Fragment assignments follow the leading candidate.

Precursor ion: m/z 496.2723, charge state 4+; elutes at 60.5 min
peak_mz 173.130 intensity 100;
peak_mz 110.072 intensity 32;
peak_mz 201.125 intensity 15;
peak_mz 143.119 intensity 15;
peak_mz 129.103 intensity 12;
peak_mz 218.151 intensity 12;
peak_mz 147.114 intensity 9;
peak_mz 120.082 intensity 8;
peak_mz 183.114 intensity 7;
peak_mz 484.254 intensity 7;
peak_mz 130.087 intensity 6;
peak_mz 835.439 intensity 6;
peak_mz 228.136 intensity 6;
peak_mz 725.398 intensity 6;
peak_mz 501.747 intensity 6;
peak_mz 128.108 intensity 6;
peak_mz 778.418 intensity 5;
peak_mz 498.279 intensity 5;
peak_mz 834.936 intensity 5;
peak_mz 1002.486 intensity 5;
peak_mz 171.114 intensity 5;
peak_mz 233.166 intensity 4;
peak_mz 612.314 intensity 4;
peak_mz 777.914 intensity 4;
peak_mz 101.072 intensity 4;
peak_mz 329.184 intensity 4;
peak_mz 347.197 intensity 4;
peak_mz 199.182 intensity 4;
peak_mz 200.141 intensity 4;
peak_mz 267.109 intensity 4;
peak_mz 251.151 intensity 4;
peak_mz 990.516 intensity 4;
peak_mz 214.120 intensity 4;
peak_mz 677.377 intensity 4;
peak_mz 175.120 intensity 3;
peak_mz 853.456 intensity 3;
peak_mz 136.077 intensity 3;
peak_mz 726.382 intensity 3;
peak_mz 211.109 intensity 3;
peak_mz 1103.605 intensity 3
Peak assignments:
147.114  y1
218.151  y2
347.197  y3
484.254  y4
612.314  y5
725.398  y6
853.456  y7
990.516  y8
1103.605  y9
677.377  y11^2
777.914  y13^2
834.936  y14^2
201.125  b2
129.103  y1-H2O
130.087  y1-NH3
200.141  y2-H2O
329.184  y3-H2O
835.439  y7-H2O
183.114  b2-H2O
173.130  a2
228.136  LN internal
251.151  HL internal
267.109  HE internal
101.072  imm(Q)
110.072  imm(H)
778.418  y13^2 isotope
Possible sequences: {"SLLNNSHLLHQIQHEAK": "99%"}
Modifications: none
Calculated monoisotopic mass: 1981.0494 Da
Mass error: +5.4 ppm
Intensity explained: 79%
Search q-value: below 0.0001
From protein: Dihydrolipoyl dehydrogenase (LPD1, Q59RQ6)
Organism: Candida albicans
Measured neutral mass: 1981.060 Da
Order not fixed by the main ion series: S1-L2, N5-S6, H7-L8

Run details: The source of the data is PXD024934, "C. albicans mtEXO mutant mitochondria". This sample is of Candida albicans origin. The peptides result from digestion with trypsin. Note that the data were acquired on LTQ Orbitrap Elite with HCD fragmentation.